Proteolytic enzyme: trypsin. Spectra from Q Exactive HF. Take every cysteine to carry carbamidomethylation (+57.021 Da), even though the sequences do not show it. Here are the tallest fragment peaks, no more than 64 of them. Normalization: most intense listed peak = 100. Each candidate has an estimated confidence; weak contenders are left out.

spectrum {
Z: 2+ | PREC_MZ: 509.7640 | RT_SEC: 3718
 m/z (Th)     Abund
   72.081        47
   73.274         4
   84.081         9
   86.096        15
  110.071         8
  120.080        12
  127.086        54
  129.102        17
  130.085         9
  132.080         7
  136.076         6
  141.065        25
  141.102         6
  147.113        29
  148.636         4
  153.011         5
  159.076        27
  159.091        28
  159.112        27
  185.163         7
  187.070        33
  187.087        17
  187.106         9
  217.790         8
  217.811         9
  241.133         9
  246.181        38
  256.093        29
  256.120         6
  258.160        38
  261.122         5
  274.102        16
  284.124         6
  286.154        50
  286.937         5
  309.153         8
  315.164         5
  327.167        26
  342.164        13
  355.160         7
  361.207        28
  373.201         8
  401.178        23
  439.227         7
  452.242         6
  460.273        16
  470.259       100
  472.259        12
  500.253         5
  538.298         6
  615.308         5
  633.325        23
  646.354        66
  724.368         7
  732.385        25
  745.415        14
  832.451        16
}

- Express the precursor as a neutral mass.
  1017.513 Da; that is (m/z − 1.00728) times 2.

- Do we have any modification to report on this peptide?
  None.

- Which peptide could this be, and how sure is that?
  1. ADSVWVDVK, probability 99%

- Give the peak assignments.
  147.113 (y1) | 246.181 (y2) | 361.207 (y3) | 460.273 (y4) | 646.354 (y5) | 745.415 (y6) | 832.451 (y7) | 187.070 (b2) | 274.102 (b3) | 129.102 (y1-18) | 130.085 (y1-17) | 315.164 (y5-17^2+) | 256.093 (b3-18) | 355.160 (b4-18) | 159.076 (a2) | 401.178 (internal-WVD) | 72.081 (imm(V)) | 84.081 (imm(K-17)) | 159.091 (imm(W))

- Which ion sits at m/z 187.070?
  The peak at m/z 187.070 is assigned to b2, which represents the first 2 residues (AD), charge 1+.